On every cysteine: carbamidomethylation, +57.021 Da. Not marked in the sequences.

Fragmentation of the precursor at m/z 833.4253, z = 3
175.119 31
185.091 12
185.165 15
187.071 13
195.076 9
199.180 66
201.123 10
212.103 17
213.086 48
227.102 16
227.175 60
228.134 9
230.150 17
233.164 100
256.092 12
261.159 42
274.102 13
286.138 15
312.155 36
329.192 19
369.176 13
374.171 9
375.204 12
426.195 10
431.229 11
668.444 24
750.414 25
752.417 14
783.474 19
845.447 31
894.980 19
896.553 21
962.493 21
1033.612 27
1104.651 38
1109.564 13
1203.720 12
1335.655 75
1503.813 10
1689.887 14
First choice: no reliable match
Observed mass: 2497.254 Da

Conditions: Microbial communities from a methane-fed bioreactor using selenate as the electron acceptor were studied to link community members to methane oxidation and selenate reduction. Metagenomes from biological replicates served as the protein database for metaproteomic detection of expressed proteins. Peptides were produced with trypsin as the protease. These are HCD spectra acquired on Q Exactive Plus.